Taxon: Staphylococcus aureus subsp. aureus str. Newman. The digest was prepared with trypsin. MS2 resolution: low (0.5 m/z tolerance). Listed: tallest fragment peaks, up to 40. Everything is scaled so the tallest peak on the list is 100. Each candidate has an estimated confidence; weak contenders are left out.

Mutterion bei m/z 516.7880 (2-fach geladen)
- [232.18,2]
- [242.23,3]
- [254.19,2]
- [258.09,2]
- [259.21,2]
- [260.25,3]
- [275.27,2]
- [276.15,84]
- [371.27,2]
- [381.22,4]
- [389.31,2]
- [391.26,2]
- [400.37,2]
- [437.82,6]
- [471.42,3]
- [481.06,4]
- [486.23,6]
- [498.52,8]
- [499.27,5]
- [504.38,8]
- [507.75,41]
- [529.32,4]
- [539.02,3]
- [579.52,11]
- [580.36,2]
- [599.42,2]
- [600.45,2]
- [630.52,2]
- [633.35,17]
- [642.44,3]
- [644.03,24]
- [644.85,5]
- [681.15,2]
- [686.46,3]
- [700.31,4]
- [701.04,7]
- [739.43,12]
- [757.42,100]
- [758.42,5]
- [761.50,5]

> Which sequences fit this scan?
ASLKEIDTR (confidence 99%)

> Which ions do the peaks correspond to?
| m/z | ion |
|---|---|
| 254.19 | b(3)-H2O |
| 258.09 | y(2)-H2O |
| 276.15 | y(2) |
| 381.22 | y(6)^2 |
| 391.26 | y(3) |
| 400.37 | b(4) |
| 437.82 | y(7)^2 |
| 486.23 | y(4)-H2O |
| 504.38 | y(4) |
| 507.75 | p-H2O^2 |
| 529.32 | b(5) |
| 633.35 | y(5) |
| 642.44 | b(6) |
| 739.43 | b(7)-H2O |
| 757.42 | b(7) |
| 758.42 | b(7) isotope |
| 761.50 | y(6) |

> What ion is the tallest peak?
You are looking at b(7) at m/z 757.42, which corresponds to the first 7 residues (ASLKEID), charge 1+.

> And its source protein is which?
ATP synthase gamma chain (atpG, A6QIU8), residues 2 to 10.